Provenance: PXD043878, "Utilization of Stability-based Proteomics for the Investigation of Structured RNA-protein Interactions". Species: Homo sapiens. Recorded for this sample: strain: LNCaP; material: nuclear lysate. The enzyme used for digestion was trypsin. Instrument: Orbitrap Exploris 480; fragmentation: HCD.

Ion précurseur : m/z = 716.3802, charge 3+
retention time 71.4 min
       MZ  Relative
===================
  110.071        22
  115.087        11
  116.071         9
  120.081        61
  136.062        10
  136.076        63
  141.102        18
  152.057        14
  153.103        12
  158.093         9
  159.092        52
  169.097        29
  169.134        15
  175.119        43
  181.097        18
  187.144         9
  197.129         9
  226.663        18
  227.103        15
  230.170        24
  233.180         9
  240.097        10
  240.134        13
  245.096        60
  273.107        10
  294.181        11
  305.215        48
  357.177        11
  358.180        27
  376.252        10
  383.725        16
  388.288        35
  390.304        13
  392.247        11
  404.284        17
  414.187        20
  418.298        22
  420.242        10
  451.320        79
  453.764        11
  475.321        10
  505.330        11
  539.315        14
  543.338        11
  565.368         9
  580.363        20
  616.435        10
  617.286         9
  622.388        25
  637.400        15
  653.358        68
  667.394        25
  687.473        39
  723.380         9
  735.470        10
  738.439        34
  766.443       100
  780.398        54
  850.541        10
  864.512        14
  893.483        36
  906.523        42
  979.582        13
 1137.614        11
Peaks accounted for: 175.12 (y1) | 723.38 (y7) | 780.40 (y8) | 893.48 (y9) | 1137.61 (y11) | 392.25 (b1) | 539.32 (b2) | 653.36 (b3) | 766.44 (b4) | 158.09 (y1-NH3) | 358.18 (internal-LPM(ox)) | 120.08 (F immonium) | 136.08 (Y immonium) | 305.22 (tag ion)
Shortlist:
1. (tmtpro)-SFNLPM(ox)LMLGGGGYTIR 85%
2. (tmtpro)-SFNLPMLM(ox)LGGGGYTIR 15%
Too few site-determining ions to place the modification firmly.
Modifications: a TMTpro tag on the N-terminus and oxidation on M6 | Elemental formula: C90[13C]7H156N22[15N]2O26S2 | Intensity explained: 37% | From protein: Histone deacetylase 1 (HDAC1, Q13547) | Neutral mass: 2146.119 Da